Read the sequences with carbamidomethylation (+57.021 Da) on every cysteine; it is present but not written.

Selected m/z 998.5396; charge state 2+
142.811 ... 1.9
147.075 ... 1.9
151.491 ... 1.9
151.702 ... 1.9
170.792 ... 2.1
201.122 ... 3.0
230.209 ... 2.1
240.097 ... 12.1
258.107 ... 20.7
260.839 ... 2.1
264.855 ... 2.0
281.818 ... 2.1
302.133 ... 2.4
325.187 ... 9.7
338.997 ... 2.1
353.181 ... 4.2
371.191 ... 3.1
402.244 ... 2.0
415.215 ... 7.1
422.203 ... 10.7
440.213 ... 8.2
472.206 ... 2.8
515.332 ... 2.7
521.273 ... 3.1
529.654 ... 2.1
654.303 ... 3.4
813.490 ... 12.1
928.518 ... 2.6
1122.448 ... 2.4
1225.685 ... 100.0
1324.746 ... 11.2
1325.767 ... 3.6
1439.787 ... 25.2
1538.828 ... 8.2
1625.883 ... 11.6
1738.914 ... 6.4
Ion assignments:
y3 +NIR 402.24
y4 +L 515.33
y7 +NAI 813.49
y8 +D 928.52
y11 +PSL 1225.69
y12 +V 1324.75
y13 +D 1439.79
y15 +SV 1625.88
b2 +EQ 258.11
b3 +I 371.19
b2-H2O 240.10
b3-H2O 353.18
b4-H2O 440.21
b6-H2O 654.30
internal IS 201.12
internal SVD 302.13
internal ISVD 415.22
Putative IDs: {"EQISVDVPSLDNAILNIR": 0.99}
Modified residues: none; Chemical formula: C86H146N24O30; Theoretical neutral mass: 1995.0637 Da; Cleavages seen: 9 of 17; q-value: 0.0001; Protein match: non-specific serine/threonine protein kinase (TGGT1_301440, S7UHK8)

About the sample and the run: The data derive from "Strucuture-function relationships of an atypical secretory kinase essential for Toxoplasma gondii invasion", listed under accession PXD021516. The specimen is from Toxoplasma gondii GT1. RON4 immunoprecipitate run into SDS-PAGE gel, in-gel trypsin digestion, nanoLC (Easy nLC 1000, C18) on Q Exactive Plus Orbitrap. Proteins were cut into peptides with trypsin. The measurements were made on Q Exactive Plus.